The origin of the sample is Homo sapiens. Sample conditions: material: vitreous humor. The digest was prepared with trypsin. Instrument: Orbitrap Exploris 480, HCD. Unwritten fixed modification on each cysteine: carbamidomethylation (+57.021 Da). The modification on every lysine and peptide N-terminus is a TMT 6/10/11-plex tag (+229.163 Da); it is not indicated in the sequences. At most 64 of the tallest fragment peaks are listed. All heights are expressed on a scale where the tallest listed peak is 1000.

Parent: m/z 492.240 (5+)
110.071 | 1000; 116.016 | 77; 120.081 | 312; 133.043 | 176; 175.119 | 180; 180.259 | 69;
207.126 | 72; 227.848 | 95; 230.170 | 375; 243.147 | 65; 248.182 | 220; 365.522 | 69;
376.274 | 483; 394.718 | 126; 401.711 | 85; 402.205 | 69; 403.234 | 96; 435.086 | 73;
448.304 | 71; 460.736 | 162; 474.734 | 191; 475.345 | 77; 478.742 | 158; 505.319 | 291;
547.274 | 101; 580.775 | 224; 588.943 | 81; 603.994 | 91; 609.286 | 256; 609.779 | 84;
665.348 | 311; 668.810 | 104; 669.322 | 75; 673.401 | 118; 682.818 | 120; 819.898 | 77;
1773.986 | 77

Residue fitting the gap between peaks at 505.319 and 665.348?
The gap equals 160.029 and corresponds to cysteine (C) with carbamidomethylation, which has a residue mass of 160.031.

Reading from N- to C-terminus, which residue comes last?
That is lysine (K).

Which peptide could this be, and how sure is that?
1. RICECPDGFHGPHCEK - very high, 99%

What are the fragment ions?
110.071 [imm. H]; 376.274 [y1]; 230.170 [tag ion]; 120.081 [imm. F]; 665.348 [y3]; 505.319 [y2]; 609.286 [b8²⁺]; 580.775 [b7²⁺]; 474.734 [b5²⁺]; 133.043 [imm. C(cam)]; 478.742 [y6²⁺]; 394.718 [b4²⁺]; 682.818 [b9²⁺]; 547.274 [y7²⁺]; 401.711 [y4²⁺]

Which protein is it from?
Wnt inhibitory factor 1 (WIF1, Q9Y5W5), residues 196 to 211.